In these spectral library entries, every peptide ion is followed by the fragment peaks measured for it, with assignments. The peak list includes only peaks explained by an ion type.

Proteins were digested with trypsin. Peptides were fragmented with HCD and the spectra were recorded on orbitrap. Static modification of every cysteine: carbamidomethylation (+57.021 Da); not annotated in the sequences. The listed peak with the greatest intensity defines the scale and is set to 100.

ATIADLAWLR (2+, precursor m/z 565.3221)
145.10	20	a(2)
155.08	18	b(2)-H2O
159.09	21	imm(W)
173.09	21	b(2)
175.12	19	y(1)
185.13	18	int(IA)
268.16	51	b(3)-H2O
545.32	23	y(4)
658.40	63	y(5)
773.43	93	y(6)
844.46	100	y(7)
957.53	24	y(8)
Confidence: 0.99

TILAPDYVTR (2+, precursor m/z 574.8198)
136.08	2	imm(Y)
157.13	2	int(LA-CO)
173.13	2	int(VT-CO)
175.12	6	y(1)
185.13	2	int(LA)
187.14	100	a(2)
197.13	11	b(2)-H2O
199.18	2	int(IL-CO)
201.12	2	int(VT)
213.09	3	int(PD)
215.14	53	b(2)
227.17	2	int(IL)
259.14	2	y(2)-NH3
328.22	14	b(3)
375.69	17	y(6)²⁺
376.15	3	int(PDY)
538.30	21	y(4)
653.32	6	y(5)
750.38	39	y(6)
821.42	23	y(7)
934.50	40	y(8)
Confidence: 0.99

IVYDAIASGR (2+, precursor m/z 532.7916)
136.08	99	imm(Y)
185.16	54	a(2)
213.16	22	b(2)
390.21	20	y(4)
503.29	10	y(5)
574.33	27	y(6)
689.36	26	y(7)
852.42	100	y(8)
951.49	13	y(9)
Confidence: 0.99